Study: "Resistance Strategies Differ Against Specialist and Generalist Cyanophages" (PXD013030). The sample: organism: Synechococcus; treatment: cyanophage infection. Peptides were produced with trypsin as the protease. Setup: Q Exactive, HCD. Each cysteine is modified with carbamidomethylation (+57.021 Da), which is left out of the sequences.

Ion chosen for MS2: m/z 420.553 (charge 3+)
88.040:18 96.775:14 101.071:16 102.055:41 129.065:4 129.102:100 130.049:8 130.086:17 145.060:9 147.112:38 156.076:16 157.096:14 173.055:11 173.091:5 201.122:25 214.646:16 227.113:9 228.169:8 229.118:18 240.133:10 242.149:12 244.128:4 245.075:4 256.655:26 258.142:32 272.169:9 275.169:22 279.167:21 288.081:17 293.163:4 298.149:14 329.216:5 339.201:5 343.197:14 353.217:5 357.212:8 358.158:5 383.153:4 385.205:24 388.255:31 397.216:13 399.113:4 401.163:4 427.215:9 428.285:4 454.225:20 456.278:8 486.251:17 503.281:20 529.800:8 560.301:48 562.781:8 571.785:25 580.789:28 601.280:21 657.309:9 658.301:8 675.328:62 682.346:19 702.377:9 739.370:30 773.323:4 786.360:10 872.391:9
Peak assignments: 147.112: y_1 +K, 275.169: y_2 +Q, 388.255: y_3 +L, 503.281: y_4 +D, 560.301: y_5 +G, 675.328: y_6 +D, 580.789: y_10^2, 228.169: b_2 +VK, 343.197: b_3 +D, 456.278: b_4 +L, 293.163: b_5^2 +E, 872.391: b_8 +DGD, 129.102: y_1-H2O, 130.086: y_1-NH3, 258.142: y_2-NH3, 486.251: y_4-NH3, 657.309: y_6-H2O, 658.301: y_6-NH3, 786.360: y_7-H2O, 571.785: y_10-H2O^2, 428.285: a_4, 145.060: int. DG-CO, 173.055: int. DG, 201.122: int. DL-CO, 229.118: int. DL, 242.149: int. LQ, 244.128: int. KD, 245.075: int. ED, 288.081: int. DGD, 357.212: int. KDL, 358.158: int. DLE, 401.163: int. DGDL, 88.040: D immonium, 101.071: Q immonium, 102.055: E immonium
Sequence: VKDLEDGDLQK
Posterior probability: 99%
Other contenders: none found
Intensity explained: 67%; Measured neutral mass: 1258.637 Da